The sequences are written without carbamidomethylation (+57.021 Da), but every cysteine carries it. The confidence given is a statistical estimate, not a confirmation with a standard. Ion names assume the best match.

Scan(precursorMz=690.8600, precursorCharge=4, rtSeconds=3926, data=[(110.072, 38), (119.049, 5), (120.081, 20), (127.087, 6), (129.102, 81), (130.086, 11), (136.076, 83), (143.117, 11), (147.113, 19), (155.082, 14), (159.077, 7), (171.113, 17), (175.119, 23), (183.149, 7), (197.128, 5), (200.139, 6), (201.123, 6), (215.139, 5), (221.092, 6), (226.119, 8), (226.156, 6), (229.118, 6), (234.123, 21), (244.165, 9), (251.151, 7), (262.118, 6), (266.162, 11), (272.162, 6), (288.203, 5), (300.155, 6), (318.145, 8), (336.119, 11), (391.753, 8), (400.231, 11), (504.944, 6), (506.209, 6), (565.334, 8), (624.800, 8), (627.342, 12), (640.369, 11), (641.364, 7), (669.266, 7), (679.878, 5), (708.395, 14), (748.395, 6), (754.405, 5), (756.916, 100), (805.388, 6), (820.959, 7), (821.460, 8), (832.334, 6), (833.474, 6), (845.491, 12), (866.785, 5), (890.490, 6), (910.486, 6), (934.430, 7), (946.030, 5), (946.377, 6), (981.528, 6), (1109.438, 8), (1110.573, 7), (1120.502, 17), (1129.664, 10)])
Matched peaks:
- 175.119: y1+
- 400.231: y3+
- 391.753: y6++
- 679.878: y11++
- 708.395: y12++
- 756.916: y13++
- 504.944: y13+++
- 820.959: y14++
- 946.030: y16++
- 221.092: b2+
- 336.119: b3+
- 1120.502: b9+
- 624.800: b10++
- 748.395: y13-NH3++
- 127.087: int PG-CO
- 155.082: int PG
- 226.119: int PQ
- 226.156: int KP
- 251.151: int IH
- 266.162: int HK
- 318.145: int PGY
- 110.072: H immonium
- 136.076: Y immonium
- 821.460: y14++ 13C
Candidate sequences:
  YGDYNKEIHKPGYLANDRLLPQR [90%]
Mods: none; Calculated monoisotopic mass: 2759.4143 Da; Precursor mass error: -1.2 ppm; Backbone bonds with an ion: 10 of 22; Protein match: Radixin (RDX, P35241); Species: Homo sapiens

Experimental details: The specimen is from Homo sapiens. The sample: material: fibroblast cells; treatment: interleukin 1-beta; extract: nuclear protein fraction; method: data-dependent LC-MS/MS, Q Exactive, label-free. Proteolysis was carried out with trypsin. These are HCD spectra.